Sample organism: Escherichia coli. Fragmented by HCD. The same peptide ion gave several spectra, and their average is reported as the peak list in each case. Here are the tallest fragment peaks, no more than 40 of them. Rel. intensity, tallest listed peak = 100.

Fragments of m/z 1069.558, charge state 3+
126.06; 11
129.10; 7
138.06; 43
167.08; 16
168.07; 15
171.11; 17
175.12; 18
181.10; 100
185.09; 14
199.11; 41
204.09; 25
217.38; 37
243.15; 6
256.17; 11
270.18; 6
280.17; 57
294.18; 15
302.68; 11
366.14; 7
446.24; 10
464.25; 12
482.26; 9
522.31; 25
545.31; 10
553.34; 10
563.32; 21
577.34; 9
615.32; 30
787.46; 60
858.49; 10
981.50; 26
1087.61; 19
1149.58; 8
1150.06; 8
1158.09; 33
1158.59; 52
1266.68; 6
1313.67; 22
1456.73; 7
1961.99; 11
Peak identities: y1 175.12, y4 522.31, y7 787.46, y8 858.49, y10 1087.61, y18 1961.99, y18^2+ 981.50, y21^2+ 1158.09, y24^2+ 1313.67, b2 199.11, b5 482.26, y21-NH3^2+ 1149.58, b2-H2O 181.10, b3-H2O 280.17, b5-H2O 464.25, b6-H2O 563.32, a2 171.11, a3 270.18, int PS-H2O 167.08, int PS 185.09, y21-NH3^2+ isotope 1150.06, y21^2+ isotope 1158.59
Candidate: PTVPSVPTIPQQPGPIEHEDQTAPPAPHIR - 90%
PTMs: none
Calculated monoisotopic mass: 3205.6520 Da
Explained intensity: 68%
Backbone bonds with an ion: 10 of 29
Taxon: Escherichia coli
Residues whose order the peaks leave open: P1-T2, V3-S5, P7-I9, P10-Q12, P13-D20, Q21-T22, P24-A26, P27-I29